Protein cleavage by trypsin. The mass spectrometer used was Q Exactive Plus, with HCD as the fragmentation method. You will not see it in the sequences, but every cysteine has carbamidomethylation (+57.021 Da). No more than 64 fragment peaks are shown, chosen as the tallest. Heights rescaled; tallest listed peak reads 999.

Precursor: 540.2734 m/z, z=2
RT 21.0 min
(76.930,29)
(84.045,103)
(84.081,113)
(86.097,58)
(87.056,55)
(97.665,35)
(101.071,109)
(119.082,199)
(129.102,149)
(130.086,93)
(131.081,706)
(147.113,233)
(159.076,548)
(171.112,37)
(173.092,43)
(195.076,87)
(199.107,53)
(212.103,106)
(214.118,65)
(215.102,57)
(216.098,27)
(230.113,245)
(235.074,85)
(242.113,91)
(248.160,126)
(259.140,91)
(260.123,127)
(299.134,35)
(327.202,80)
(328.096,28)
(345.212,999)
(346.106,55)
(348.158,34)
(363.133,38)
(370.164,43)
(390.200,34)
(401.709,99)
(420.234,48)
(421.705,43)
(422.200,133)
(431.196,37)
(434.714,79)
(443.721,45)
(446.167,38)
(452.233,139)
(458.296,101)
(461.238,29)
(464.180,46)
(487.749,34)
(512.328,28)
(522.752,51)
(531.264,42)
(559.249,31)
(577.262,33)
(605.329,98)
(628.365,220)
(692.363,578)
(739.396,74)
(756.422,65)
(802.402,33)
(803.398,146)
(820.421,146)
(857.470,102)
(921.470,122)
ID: SATQSM(ox)IPTK
Reliability: 0.99
Theoretical neutral mass: 1078.5329 Da
Precursor mass error: -0.6 ppm
Bond coverage: 8 of 9
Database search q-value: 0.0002
Neutral mass: 1078.532 Da
Peak assignments: {"345.21": "y3", "131.08": "a2", "692.36": "y6", "159.08": "b2", "230.11": "internal-TQ", "147.11": "y1", "628.37": "y6-64", "129.10": "y1-18", "803.40": "y7-17", "820.42": "y7", "452.23": "y8-18^2", "260.12": "b3", "248.16": "y2", "921.47": "y8", "84.08": "immonium K-17", "101.07": "immonium Q", "212.10": "internal-TQ-18", "84.05": "immonium Q-17", "857.47": "y8-64", "458.30": "y4", "401.71": "y7-18^2", "605.33": "y5", "130.09": "y1-17", "242.11": "b3-18", "235.07": "internal-SM(ox)", "327.20": "y3-18", "756.42": "y7-64", "86.10": "immonium L/I", "199.11": "internal-PT", "464.18": "internal-TQSM(ox)", "173.09": "internal-AT", "531.26": "prec-18^2", "363.13": "internal-QSM(ox)", "171.11": "internal-PT-28", "348.16": "internal-SM(ox)I", "487.75": "y9-18^2", "461.24": "y8^2", "216.10": "internal-QS"}